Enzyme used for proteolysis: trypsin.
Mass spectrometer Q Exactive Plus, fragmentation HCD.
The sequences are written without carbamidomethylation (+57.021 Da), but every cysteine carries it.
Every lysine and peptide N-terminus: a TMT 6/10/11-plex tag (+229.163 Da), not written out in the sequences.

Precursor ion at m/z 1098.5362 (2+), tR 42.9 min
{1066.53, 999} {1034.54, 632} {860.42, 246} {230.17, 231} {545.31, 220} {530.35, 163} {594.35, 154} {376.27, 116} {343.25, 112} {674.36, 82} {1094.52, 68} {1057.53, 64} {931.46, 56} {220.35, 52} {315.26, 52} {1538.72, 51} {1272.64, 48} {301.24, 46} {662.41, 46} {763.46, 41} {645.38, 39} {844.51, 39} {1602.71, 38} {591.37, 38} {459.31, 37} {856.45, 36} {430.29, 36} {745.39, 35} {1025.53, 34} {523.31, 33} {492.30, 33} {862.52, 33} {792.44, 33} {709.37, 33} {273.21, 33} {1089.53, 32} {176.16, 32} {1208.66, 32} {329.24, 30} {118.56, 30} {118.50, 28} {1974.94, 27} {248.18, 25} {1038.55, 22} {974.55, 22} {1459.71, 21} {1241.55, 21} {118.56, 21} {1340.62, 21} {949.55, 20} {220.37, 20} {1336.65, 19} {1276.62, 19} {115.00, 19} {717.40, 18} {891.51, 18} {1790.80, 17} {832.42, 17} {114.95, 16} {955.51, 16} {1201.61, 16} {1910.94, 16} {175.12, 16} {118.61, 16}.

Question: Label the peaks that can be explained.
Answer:
| m/z | ion |
|---|---|
| 376.27 | y1 |
| 523.31 | y2 |
| 594.35 | y3 |
| 709.37 | y4 |
| 856.45 | y5 |
| 955.51 | y6 |
| 1336.65 | y9 |
| 343.25 | b1 |
| 430.29 | b2 |
| 545.31 | b3 |
| 674.36 | b4 |
| 745.39 | b5 |
| 860.42 | b6 |
| 931.46 | b7 |
| 1094.52 | b8 |
| 1241.55 | b9 |
| 1340.62 | b10 |
| 1602.71 | b12 |
| 459.31 | y2-CH4SO |
| 530.35 | y3-CH4SO |
| 645.38 | y4-CH4SO |
| 792.44 | y5-CH4SO |
| 891.51 | y6-CH4SO |
| 1038.55 | y7-CH4SO |
| 1201.61 | y8-CH4SO |
| 1272.64 | y9-CH4SO |
| 1276.62 | b10-CH4SO |
| 1538.72 | b12-CH4SO |
| 315.26 | a1 |
| 717.40 | a5 |
| 832.42 | a6 |
| 1066.53 | precursor-CH4SO²⁺ |
| 1089.53 | precursor-H2O²⁺ |
| 230.17 | tag ion |

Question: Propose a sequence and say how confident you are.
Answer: LSDEADAYM(ox)VFDAM(ox)K (0.99)